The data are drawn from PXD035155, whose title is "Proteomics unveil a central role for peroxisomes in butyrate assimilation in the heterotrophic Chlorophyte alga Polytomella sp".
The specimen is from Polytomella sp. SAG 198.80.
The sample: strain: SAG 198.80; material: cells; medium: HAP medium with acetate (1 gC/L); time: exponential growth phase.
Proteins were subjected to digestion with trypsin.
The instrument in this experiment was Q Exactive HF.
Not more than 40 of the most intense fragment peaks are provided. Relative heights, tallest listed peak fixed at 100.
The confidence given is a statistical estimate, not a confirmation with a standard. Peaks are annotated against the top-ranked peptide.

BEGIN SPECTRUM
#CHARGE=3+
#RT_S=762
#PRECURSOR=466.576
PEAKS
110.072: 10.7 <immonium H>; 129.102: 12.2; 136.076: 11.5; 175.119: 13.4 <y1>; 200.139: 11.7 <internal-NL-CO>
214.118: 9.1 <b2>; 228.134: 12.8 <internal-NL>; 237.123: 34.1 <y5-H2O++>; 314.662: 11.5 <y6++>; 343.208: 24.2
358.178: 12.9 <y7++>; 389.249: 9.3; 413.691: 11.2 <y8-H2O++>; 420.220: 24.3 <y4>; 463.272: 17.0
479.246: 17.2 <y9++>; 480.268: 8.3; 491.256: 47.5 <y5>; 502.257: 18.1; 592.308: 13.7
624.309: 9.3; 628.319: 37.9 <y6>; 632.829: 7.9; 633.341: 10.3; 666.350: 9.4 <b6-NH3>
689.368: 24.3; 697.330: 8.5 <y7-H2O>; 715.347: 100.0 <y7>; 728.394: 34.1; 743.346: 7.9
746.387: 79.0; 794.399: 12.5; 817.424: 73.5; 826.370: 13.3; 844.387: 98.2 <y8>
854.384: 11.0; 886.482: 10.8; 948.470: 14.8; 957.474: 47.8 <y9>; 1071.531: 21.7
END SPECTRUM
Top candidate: VNLNLESHASSAR
ID confidence: confident, 99%
Modifications: none
Elemental formula: C57H96N20O21
Calculated mass: 1396.7059 Da
Matched intensity: 54%
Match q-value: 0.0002
Neutral mass: 1396.706 Da
Probable co-eluting peptide: TYADMAGPEMGKK, 3+, precursor 466.88. Ions: y4 (463.272) | y6 (689.368) | y7 (746.387) | y8 (817.424) | y9 (948.470)